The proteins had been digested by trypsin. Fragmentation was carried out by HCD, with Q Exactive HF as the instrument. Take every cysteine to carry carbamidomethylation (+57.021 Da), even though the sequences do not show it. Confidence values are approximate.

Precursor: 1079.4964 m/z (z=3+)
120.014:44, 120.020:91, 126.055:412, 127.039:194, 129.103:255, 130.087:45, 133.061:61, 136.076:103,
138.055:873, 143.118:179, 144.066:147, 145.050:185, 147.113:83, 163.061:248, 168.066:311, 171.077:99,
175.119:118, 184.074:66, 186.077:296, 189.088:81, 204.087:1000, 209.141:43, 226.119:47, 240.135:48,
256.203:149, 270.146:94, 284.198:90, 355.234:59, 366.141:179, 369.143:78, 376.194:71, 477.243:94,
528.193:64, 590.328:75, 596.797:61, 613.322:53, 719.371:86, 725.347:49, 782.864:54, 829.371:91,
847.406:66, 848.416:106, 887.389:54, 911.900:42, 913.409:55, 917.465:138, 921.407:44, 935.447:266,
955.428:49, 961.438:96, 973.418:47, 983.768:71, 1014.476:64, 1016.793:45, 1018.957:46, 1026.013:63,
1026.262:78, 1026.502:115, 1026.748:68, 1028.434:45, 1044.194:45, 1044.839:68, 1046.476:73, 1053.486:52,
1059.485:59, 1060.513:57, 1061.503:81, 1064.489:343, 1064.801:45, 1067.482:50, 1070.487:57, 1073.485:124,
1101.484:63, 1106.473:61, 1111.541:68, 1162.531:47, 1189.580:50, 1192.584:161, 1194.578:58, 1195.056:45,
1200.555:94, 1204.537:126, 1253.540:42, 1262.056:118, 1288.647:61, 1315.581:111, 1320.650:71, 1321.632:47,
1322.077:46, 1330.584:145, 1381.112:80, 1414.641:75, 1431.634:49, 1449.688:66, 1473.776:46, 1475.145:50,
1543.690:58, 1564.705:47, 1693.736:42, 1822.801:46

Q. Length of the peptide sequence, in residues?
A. Peptide length = 30 residues.

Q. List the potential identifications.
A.
- TSVSTTHDGSQVDVEEDEQKESEELTGSGR: 99%

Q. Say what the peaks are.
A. [(171.077, "b2-H2O"), (175.119, "y1"), (189.088, "b2"), (270.146, "b3-H2O"), (376.194, "y4"), (477.243, "y5"), (590.328, "y6"), (596.797, "y11(2+)"), (719.371, "y7"), (725.347, "y13(2+)"), (782.864, "y14(2+)"), (829.371, "b8"), (848.416, "y8"), (911.900, "y16(2+)"), (935.447, "y9"), (961.438, "y17(2+)"), (973.418, "b10"), (983.768, "y27(3+)"), (1016.793, "y28(3+)"), (1018.957, "y18(2+)"), (1046.476, "y10-H2O"), (1059.485, "y19-H2O(2+)"), (1064.489, "y10"), (1073.485, "p-H2O(3+)"), (1101.484, "b11"), (1192.584, "y11"), (1200.555, "b12"), (1204.537, "y22(2+)"), (1253.540, "y23-NH3(2+)"), (1262.056, "y23(2+)"), (1315.581, "b13"), (1320.650, "y12"), (1322.077, "y24-NH3(2+)"), (1330.584, "y24(2+)"), (1381.112, "y25(2+)"), (1414.641, "b14"), (1431.634, "y26(2+)"), (1449.688, "y13"), (1475.145, "y27(2+)"), (1543.690, "b15"), (1564.705, "y14"), (1822.801, "y16")]